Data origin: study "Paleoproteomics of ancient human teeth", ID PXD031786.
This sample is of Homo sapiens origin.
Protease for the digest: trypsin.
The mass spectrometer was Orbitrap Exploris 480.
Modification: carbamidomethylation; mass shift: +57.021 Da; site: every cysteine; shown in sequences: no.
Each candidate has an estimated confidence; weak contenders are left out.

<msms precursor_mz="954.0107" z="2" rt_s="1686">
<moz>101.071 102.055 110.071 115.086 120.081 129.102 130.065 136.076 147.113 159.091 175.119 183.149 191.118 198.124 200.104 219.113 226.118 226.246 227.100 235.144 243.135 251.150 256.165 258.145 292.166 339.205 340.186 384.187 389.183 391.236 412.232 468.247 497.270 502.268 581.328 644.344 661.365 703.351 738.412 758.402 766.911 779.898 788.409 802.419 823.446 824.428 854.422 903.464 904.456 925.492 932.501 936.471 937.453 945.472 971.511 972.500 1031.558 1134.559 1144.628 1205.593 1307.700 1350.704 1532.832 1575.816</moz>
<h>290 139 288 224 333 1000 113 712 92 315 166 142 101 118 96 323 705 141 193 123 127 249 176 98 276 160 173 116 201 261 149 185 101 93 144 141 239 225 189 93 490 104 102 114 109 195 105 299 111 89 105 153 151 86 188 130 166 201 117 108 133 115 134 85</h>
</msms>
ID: unknown
Precursor neutral mass: 1906.007 Da